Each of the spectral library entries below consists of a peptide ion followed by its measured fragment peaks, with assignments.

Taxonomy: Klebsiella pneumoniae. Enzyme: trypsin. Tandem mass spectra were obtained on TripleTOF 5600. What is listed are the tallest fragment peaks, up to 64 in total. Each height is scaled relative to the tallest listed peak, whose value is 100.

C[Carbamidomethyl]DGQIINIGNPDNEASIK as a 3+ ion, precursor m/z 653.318
84.046[32.84] immonium E-H2O
84.079[34.91]
86.095[76.90] immonium L/I
130.089[32.84]
136.057[100.00]
136.075[34.91]
173.122[31.18]
175.113[38.45]
186.085[38.45]
195.117[40.53]
197.105[33.89]
228.135[61.52]
241.079[32.91]
252.095[38.45]
270.099[43.36]
276.066[38.45] b2
284.110[30.76]
293.085[48.49]
298.197[32.84]
333.087[48.22] b3
341.125[32.84]
347.232[37.06] y3
350.118[76.90]
355.172[31.05]
418.199[32.84]
428.046[38.45]
443.130[30.76] b4-H2O
456.183[30.91]
461.146[48.22] b4
508.253[30.76]
527.168[23.22]
527.226[25.15]
556.238[23.22]
558.214[27.22]
574.235[38.45] b5
643.336[23.07] y6-H2O
661.349[69.38] y6
776.388[38.45] y7
784.349[30.76]
801.353[38.45] b7
873.432[48.22] y8
925.379[15.53]
929.500[23.07]
958.410[15.38]
1044.534[30.05]
1048.548[15.38]
1133.531[23.22]
How sure: very high

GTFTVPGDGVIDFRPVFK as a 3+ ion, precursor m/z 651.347
84.082[19.38] immonium K-NH3
86.093[68.65]
103.050[16.05]
110.068[32.10]
113.069[16.05]
115.083[17.80]
120.076[90.82]
129.098[22.47]
130.083[28.91]
136.054[19.26]
136.071[16.05]
137.061[22.47]
147.107[22.47]
183.116[26.61]
186.085[16.92]
197.124[25.68]
211.140[16.05]
215.145[16.05]
221.126[39.40]
231.105[57.81]
235.105[23.72]
237.121[19.38]
240.136[19.26]
249.111[22.53]
265.126[16.96]
270.106[61.04]
272.110[19.26]
287.144[48.17]
294.182[22.47] y2
300.135[16.92]
304.178[25.81]
306.148[22.60] b3
314.147[19.26]
324.154[25.76]
327.117[26.59]
327.136[49.07]
330.056[19.26]
344.154[16.92]
371.183[19.26]
389.180[48.29] b4-H2O
398.209[70.70]
401.246[19.38]
407.195[29.88] b4
413.205[19.26]
426.199[25.68] int(PGDGV)
428.027[19.26]
443.233[22.47]
472.309[30.64]
490.304[22.47] y4
500.297[19.38] int(FRPV)
516.245[16.98]
575.246[22.53]
665.364[25.68]
776.441[19.32] y6-NH3
793.443[19.26]
793.476[100.00] y6
793.512[55.03]
875.479[19.26]
908.488[36.18] y7
908.533[32.10]
1021.595[44.95] y8
1292.743[16.11]
1349.721[22.47] y12
1446.802[23.40] y13
How sure: very high

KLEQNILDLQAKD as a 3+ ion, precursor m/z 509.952
110.072[19.48]
120.081[63.96]
129.103[100.00]
130.065[3.92]
130.087[7.20]
133.043[23.16]
136.062[69.43]
136.075[7.04]
147.113[14.33]
175.119[6.03]
183.113[11.04]
183.149[3.83]
200.140[16.63]
201.124[16.85]
221.104[11.61]
229.119[17.72]
242.150[11.38]
248.161[21.04]
262.139[23.46] y2
274.187[3.72]
280.112[4.79]
285.102[7.32]
312.049[4.19]
323.678[4.98]
328.199[4.36] int(QAK)
331.134[6.32]
333.177[18.71] y3
337.115[4.47]
338.182[4.25]
353.219[4.53] b3-H2O
357.177[12.96] int(DLQ)
363.188[4.21]
381.138[4.24]
423.145[4.49]
428.214[7.62] int(DLQA)
443.227[5.32] y4-H2O
444.215[4.49] y4-NH3
445.134[24.08]
461.233[5.78] y4
462.256[6.45]
533.292[4.51]
574.321[6.70] y5
578.296[5.25]
579.281[7.24]
596.304[40.92] b5-NH3
613.330[18.51] b5
680.359[5.55]
689.347[19.47] y6
726.412[21.25] b6
802.426[5.73] y7
How sure: very high